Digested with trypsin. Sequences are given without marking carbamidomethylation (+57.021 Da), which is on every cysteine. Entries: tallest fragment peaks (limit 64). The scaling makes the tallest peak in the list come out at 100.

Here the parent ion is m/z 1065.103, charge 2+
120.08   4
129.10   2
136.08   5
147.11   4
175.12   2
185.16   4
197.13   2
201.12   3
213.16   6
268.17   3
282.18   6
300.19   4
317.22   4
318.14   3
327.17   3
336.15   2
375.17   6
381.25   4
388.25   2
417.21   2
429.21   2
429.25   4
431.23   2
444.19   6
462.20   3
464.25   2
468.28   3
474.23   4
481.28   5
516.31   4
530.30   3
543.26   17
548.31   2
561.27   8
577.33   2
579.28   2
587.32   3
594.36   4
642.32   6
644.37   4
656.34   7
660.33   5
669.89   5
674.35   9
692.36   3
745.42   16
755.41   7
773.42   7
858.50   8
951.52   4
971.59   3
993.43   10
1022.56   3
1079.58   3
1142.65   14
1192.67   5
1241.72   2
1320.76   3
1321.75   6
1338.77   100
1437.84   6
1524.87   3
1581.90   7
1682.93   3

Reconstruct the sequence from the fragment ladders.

Since the precursor at m/z 1065.103 has charge 2+, its neutral mass is 2128.191 Da.

y ladder, read from the C-terminal end, beginning with water plus a proton (19.018):
y1 147.11: +128.09 = K
y3 317.22: +170.11 = a gap that could be A + V, or G + L/I
y4 388.25: +71.03 = A
y5 516.31: +128.06 = Q
y6 644.37: +128.06 = Q
y7 745.42: +101.05 = T
y8 858.50: +113.08 = L/I
y9 971.59: +113.09 = L/I
y11 1142.65: +171.06 = a gap that could be G + N
y12 1241.72: +99.07 = V
y13 1338.77: +97.05 = P
y14 1437.84: +99.07 = V
y15 1524.87: +87.03 = S
y16 1581.90: +57.03 = G
y17 1682.93: +101.03 = T
Difference between MH+ and the last y ion: 446.27 = an unassigned stretch

The b series goes from the N-terminus, and its starting value is a proton (1.007):
b2 213.16: +212.15 = a gap that could be L/I + V
b3 300.19: +87.03 = S
b5 548.31: +248.12 = a gap that could be F + T
b7 692.36: +144.05 = a gap that could be G + S

b 300.19 plus y 1682.93 differs from the neutral mass plus two protons by 147.09 = F

Combined: <gap 212.15>SFTGSVPV<gap 171.06>LLTQQA<gap 170.11>K. These steps give only the mass of each gap. Read L as L or I.

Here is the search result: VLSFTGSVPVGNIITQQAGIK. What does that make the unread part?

- VL: calculated 212.152, observed 212.15
- GN: calculated 171.064, observed 171.06
- GI: calculated 170.106, observed 170.11
The peptide's calculated mass is 2128.189 Da.

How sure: 99%
What each peak is: Imm-F (120.08); y1-H2O (129.10); y1 (147.11); a2 (185.16); internal VP (197.13); internal LS (201.12); b2 (213.16); b3-H2O (282.18); b3 (300.19); y3 (317.22); internal SFT-H2O (318.14); internal SFT (336.15); y4 (388.25); b4-H2O (429.25); internal PVGNI (481.28); y5 (516.31); b5-H2O (530.30); b5 (548.31); b6-H2O (587.32); internal PVGNII (594.36); y6 (644.37); y13²⁺ (669.89); b7-H2O (674.35); b7 (692.36); y7 (745.42); b8-H2O (773.42); y8 (858.50); y9 (971.59); y11 (1142.65); y12 (1241.72); y13-H2O (1320.76); y13-NH3 (1321.75); y13 (1338.77); y14 (1437.84); y15 (1524.87); y16 (1581.90); y17 (1682.93)